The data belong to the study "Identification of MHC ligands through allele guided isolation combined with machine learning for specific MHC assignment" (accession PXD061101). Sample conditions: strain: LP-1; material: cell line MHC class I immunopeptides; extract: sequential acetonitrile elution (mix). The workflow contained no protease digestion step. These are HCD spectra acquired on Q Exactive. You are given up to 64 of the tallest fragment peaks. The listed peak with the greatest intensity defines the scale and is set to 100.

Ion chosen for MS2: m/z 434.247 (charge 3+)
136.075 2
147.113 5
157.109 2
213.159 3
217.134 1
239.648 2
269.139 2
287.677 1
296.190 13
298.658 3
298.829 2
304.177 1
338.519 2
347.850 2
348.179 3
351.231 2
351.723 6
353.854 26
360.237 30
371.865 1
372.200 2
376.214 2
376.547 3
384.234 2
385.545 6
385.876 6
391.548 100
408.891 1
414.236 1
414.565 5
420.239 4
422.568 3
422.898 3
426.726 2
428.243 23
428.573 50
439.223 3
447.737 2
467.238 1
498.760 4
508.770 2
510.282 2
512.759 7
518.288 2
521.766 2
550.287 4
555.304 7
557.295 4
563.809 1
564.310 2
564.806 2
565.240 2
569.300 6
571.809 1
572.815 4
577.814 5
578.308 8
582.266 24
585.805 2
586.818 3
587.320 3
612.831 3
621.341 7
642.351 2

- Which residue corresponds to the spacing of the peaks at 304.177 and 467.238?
  That is a gap of 163.061, so it matches tyrosine (Y) (residue mass 163.063).

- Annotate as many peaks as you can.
  136.075: Imm-Y; 147.113: y1; 304.177: b2; 351.723: y5-NH3^2; 360.237: y5^2; 428.243: p-H2O^3; 428.573: p-NH3^3; 439.223: b6-NH3^2; 447.737: b6^2; 467.238: b3; 512.759: b7-NH3^2; 563.809: y8-H2O^2; 565.240: b4-NH3; 569.300: b8-NH3^2; 572.815: y8^2; 577.814: b8^2; 582.266: b4

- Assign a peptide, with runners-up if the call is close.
  RFYDRRFLK, 0.99

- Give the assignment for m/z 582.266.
  The m/z 582.266 peak is b4, meaning the first 4 residues (RFYD), charge 1+.